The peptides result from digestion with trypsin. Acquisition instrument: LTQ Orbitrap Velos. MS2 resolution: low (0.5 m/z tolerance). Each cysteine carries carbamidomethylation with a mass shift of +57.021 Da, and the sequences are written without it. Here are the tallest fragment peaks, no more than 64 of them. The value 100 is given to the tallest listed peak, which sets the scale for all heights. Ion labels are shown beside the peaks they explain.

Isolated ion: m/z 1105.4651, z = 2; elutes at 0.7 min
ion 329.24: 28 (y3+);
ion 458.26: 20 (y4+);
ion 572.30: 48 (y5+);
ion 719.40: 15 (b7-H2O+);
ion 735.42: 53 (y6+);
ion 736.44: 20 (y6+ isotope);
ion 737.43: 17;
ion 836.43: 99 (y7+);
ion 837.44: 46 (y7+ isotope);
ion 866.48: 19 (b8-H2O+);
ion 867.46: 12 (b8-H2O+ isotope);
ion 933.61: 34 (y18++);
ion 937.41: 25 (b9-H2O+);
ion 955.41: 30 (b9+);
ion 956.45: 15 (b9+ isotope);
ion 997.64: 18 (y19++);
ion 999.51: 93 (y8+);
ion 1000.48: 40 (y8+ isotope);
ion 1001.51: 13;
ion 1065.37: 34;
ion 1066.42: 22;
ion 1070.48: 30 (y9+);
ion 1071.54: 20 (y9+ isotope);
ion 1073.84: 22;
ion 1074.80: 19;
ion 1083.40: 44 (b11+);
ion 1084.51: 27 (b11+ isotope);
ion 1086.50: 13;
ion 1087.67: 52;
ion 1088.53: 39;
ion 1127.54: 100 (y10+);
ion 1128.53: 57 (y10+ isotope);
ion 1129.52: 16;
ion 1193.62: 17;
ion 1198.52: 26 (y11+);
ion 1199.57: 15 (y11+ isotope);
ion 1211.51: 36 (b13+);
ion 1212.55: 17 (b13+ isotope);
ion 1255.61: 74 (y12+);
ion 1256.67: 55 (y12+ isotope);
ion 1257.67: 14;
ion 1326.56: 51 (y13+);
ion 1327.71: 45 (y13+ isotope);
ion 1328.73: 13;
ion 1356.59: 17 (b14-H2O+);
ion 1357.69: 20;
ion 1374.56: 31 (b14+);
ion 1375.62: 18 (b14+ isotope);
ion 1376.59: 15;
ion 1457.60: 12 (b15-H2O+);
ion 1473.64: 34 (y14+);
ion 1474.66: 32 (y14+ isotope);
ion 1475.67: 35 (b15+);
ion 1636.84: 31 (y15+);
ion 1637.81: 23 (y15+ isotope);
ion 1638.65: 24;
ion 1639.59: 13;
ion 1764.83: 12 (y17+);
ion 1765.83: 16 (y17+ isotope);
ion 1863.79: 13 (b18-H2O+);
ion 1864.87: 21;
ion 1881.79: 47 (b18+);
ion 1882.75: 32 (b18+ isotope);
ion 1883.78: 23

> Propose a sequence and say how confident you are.
DTQTGAYM[+15.9949]AGAGAYTYNEPGR
Posterior probability: 0.99

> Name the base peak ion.
m/z: 1127.54 | Ion: y10+ | Description: the last 10 residues (GAYTYNEPGR), charge 1+